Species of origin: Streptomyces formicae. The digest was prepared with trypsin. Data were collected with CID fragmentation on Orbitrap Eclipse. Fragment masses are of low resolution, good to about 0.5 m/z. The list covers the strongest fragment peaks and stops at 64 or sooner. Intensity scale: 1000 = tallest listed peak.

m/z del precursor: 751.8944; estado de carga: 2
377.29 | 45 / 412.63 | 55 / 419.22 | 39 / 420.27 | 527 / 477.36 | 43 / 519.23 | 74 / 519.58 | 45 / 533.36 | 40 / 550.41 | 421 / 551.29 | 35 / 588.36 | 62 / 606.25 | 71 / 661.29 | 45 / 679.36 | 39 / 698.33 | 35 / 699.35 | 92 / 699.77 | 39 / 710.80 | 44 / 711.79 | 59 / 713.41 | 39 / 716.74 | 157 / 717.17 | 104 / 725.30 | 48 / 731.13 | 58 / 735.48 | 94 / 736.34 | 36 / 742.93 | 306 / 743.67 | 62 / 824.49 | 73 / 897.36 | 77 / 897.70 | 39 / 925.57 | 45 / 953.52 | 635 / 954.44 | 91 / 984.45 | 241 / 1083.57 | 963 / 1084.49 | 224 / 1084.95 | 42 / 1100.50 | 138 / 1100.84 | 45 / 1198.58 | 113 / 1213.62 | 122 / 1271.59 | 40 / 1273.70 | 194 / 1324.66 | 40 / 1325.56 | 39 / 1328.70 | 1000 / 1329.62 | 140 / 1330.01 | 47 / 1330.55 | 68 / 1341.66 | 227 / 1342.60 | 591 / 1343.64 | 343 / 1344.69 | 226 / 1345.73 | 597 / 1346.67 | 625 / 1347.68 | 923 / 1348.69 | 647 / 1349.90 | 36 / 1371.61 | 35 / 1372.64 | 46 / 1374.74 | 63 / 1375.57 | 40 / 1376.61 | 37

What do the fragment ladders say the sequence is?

Converting the precursor at m/z 751.8944 (2+) to neutral mass gives 1501.774 Da.

The y ions, taken from the C-terminus, build up from water plus a proton (19.018):
y(n) 550.41: +531.39 = a gap, perhaps K(+304.21) + V
y(n) 679.36: +128.95 = E
y(n) 984.45: +305.09 = an unassigned stretch
y(n) 1083.57: +99.12 = V
Step from the final y ion to the whole peptide (MH+): 419.21 = D with the terminal +304.21

The b-ion series, read from the N-terminus, with a start of 1.007 (one proton):
b1 420.27: +419.26 = D with the terminal +304.21
b2 519.23: +98.96 = V
b3 606.25: +87.02 = S
b5 824.49: +218.24 = a gap, perhaps A + F, or A + M(+15.99), or M + S
b6 953.52: +129.03 = E
b7 1100.50: +146.98 = F
b8 1213.62: +113.12 = L/I
b9 1328.70: +115.08 = D
Going from the last b ion to the whole peptide (MH+ minus water): 156.07 = R

Result: [TMTpro]-DVS[gap 218.24]EFLDR, incomplete where a mass is shown. L = Leu or Ile.

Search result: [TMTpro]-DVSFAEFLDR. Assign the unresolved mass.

Gap 218.24 -> FA (218.106)
Whole peptide: calculated 1501.774 Da, measured 1501.774.

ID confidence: very high
Marked peaks: y4 (550.41); y5 (679.36); y8 (984.45); y9 (1083.57); b1 (420.27); b2 (519.23); b3 (606.25); b5 (824.49); b6 (953.52); b7 (1100.50); b8 (1213.62); b9 (1328.70); y5-18 (661.29); b3-18 (588.36); b4-18 (735.48); a6 (925.57); parent-18^2+ (742.93); y4 13C (551.29); b4-18 13C (736.34); b6 13C (954.44); y9 13C (1084.49); b9 13C (1329.62)